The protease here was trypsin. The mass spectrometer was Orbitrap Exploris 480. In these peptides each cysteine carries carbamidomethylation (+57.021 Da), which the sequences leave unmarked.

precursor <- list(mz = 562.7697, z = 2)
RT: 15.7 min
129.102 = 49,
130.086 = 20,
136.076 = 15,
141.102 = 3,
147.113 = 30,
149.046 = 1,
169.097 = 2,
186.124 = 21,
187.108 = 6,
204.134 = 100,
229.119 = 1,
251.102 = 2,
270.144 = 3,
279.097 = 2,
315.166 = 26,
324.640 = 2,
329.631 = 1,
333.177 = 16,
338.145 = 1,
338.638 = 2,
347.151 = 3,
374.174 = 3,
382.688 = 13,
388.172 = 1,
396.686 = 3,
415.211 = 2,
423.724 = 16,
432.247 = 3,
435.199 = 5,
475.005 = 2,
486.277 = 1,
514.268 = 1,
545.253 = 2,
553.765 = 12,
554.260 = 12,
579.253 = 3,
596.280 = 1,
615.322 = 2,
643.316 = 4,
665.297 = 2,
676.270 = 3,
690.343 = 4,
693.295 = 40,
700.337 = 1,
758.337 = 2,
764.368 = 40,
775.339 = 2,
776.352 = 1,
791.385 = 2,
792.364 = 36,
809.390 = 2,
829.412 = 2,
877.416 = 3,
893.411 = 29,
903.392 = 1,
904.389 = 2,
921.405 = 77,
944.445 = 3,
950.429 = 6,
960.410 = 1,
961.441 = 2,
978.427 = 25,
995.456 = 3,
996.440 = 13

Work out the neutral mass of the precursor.
1123.525 Da [(m/z − 1.00728) × 2].

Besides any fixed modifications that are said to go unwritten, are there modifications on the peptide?
Modifications to report: none.

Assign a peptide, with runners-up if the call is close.
YDRGSNVEGK, confident

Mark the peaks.
129.102 [y1-H2O]; 130.086 [y1-NH3]; 136.076 [Y immonium]; 147.113 [y1]; 186.124 [y2-H2O]; 187.108 [y2-NH3]; 204.134 [y2]; 229.119 [VE internal]; 251.102 [a2]; 279.097 [b2]; 315.166 [y3-H2O]; 333.177 [y3]; 338.145 [b6-H2O²⁺]; 338.638 [b6-NH3²⁺]; 347.151 [b6²⁺]; 388.172 [b7-NH3²⁺]; 396.686 [b7²⁺]; 423.724 [y8²⁺]; 432.247 [y4]; 435.199 [b3]; 553.765 [prec-H2O²⁺]; 554.260 [prec-NH3²⁺]; 579.253 [b5]; 665.297 [a6]; 676.270 [b6-NH3]; 690.343 [y7]; 693.295 [b6]; 764.368 [a7]; 775.339 [b7-NH3]; 792.364 [b7]; 829.412 [y8-NH3]; 893.411 [a8]; 903.392 [b8-H2O]; 921.405 [b8]; 944.445 [y9-NH3]; 950.429 [a9]; 960.410 [b9-H2O]; 978.427 [b9]

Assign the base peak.
It is y2 at m/z 204.134: the last 2 residues (GK), charge 1+.